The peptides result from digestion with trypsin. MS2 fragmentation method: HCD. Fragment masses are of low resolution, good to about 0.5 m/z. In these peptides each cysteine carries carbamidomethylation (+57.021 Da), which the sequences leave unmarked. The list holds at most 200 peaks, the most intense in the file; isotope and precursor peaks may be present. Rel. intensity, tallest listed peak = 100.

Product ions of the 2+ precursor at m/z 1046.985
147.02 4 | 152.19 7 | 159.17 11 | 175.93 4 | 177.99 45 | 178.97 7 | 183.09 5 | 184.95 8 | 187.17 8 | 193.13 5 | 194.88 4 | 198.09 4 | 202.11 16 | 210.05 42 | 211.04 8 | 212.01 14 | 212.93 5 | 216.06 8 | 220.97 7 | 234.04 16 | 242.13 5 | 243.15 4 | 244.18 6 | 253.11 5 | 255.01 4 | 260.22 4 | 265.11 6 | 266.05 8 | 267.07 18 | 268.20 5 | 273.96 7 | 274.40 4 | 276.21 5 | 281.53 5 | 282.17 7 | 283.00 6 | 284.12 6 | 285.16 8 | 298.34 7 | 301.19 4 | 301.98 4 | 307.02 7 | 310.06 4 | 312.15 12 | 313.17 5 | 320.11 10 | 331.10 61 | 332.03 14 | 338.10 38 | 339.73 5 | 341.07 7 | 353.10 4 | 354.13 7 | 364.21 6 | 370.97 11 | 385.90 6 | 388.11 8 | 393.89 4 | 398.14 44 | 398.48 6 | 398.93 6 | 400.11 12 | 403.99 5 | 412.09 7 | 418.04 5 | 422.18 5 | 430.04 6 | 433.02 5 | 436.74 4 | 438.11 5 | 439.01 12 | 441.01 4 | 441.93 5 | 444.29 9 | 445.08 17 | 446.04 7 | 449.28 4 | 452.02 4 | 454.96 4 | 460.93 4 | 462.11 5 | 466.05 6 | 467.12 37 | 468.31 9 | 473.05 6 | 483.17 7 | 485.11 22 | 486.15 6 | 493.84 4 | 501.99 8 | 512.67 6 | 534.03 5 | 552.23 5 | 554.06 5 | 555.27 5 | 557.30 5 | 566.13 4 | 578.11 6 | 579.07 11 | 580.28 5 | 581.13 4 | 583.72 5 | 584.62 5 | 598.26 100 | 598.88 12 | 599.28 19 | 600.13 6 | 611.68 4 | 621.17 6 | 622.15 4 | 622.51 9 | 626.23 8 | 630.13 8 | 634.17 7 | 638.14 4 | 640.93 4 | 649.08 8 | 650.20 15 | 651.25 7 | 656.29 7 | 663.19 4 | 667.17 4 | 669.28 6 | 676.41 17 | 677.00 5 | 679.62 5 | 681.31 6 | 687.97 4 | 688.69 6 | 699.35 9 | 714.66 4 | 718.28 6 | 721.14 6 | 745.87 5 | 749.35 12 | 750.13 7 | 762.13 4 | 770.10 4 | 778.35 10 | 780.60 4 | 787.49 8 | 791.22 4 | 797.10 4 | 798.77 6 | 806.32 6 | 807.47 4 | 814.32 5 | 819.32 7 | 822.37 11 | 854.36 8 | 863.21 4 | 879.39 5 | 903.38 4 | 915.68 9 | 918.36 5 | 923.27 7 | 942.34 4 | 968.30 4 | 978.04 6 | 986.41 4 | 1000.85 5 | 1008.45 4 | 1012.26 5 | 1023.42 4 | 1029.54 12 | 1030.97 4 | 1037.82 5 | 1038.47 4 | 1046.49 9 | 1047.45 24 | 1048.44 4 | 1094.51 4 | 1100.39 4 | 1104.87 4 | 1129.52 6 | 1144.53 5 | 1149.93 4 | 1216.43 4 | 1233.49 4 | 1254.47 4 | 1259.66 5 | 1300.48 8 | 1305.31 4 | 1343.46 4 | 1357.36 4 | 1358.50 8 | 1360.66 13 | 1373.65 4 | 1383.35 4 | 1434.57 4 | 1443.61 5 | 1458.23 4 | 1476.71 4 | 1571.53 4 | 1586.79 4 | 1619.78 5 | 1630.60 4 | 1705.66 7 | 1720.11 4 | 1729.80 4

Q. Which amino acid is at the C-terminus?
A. That is lysine (K).

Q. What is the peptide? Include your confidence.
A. NSVSSEETDDNKQNTLPSK (confidence 99%)

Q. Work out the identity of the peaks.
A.
331.10  y3
234.04  y2
202.11  b2
1360.66  y12
1029.54  y9
370.97  b4-NH3
444.29  y4
915.68  y8
184.95  b2-NH3
787.49  y7
388.11  b4
806.32  a8
1144.53  y10
1259.66  y11
301.19  b3
1434.57  b13
147.02  y1